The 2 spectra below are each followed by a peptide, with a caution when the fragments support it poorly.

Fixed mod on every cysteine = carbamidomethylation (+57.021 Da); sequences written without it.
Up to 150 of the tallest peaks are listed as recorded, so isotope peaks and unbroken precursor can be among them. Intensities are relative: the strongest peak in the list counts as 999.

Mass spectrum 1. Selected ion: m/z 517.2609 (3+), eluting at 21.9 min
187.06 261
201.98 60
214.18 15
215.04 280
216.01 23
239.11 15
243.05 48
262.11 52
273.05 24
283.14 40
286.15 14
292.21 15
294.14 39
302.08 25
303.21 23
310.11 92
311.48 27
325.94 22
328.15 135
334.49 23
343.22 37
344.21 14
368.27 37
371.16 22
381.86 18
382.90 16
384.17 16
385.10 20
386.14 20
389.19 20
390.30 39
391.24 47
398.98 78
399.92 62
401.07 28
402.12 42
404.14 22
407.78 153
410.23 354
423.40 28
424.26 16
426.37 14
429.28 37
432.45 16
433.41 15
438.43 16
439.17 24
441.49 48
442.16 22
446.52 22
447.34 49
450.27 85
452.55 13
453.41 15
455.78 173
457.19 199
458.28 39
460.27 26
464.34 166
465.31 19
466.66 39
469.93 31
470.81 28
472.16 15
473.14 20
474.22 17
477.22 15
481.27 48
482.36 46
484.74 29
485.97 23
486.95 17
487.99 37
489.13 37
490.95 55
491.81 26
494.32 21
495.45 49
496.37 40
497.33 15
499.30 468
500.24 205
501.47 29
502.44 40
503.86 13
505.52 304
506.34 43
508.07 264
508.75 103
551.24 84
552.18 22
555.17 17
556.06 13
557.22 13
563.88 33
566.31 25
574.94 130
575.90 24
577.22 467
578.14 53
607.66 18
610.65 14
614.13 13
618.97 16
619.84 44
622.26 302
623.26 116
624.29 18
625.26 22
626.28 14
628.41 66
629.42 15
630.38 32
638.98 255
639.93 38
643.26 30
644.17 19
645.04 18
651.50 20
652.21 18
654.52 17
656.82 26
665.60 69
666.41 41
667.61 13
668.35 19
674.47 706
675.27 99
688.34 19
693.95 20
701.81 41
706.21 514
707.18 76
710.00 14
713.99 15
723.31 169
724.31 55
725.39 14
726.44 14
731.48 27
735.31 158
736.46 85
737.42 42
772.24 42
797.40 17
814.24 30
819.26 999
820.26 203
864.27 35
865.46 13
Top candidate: SNAQRQEIAQEFK at M+1 (90%)
Peak labels: 294.14: y2, 551.24: y4, 622.26: y5, 735.31: y6, 574.94: y9^2, 638.98: y10^2, 674.47: y11^2, 450.27: y11^3, 201.98: b2, 273.05: b3, 407.78: b7^2, 464.34: b8^2, 552.18: y4 M+1, 623.26: y5 M+1, 736.46: y6 M+1

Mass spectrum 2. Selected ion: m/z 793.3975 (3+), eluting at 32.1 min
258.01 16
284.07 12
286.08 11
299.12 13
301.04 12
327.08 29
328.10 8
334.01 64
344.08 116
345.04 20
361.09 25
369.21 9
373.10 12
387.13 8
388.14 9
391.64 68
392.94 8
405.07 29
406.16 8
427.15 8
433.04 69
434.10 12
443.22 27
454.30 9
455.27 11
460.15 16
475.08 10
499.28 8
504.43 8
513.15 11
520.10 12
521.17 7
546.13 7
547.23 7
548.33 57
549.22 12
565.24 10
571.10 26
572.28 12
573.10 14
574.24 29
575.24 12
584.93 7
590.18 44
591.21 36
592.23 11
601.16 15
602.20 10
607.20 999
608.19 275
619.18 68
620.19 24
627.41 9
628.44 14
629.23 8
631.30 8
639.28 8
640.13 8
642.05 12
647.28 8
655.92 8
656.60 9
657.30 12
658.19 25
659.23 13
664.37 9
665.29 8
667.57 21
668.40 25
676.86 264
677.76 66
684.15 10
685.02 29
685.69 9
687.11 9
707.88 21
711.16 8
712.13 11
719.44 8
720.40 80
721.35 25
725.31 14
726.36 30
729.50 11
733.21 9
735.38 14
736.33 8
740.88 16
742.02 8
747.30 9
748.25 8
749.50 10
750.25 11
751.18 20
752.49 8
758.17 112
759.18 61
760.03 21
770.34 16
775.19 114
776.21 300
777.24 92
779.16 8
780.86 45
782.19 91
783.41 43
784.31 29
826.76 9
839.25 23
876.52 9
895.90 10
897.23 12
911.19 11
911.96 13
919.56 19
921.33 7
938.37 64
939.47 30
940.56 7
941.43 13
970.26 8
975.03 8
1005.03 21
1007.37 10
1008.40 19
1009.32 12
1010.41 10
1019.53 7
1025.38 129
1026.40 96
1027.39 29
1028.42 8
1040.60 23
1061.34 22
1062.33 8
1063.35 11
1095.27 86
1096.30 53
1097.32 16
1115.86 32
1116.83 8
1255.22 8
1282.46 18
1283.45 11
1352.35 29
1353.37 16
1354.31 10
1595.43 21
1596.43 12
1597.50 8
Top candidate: VGVIKEVNVSPCPTDPCQLHK at M+1 (60%); or VGVIKEVN[Deamidated]VSPCPTDPCQLHK (20%); or anything else (20%)
Peak labels (first sequence): 685.02: y5, 782.19: y6, 391.64: y6^2, 1095.27: y9, 548.33: y9^2, 1352.35: y11, 676.86: y11^2, 720.40: y12^2, 1005.03: y17^2, 1061.34: y18^2, 839.25: b8, 938.37: b9, 1025.38: b10, 1115.86: b20^2, 619.18: y10-H2O^2, 939.47: b9 M+1, 1026.40: b10 M+1, 1096.30: y9 M+1, 1353.37: y11 M+1

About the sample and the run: The sample under study is from Mus musculus. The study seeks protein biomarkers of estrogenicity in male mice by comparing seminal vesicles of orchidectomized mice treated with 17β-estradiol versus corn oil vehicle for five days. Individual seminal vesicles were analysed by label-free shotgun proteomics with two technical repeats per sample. Digest: trypsin. Data acquired on LTQ Orbitrap Velos. Low-resolution MS/MS; allow 0.5 m/z on fragment masses.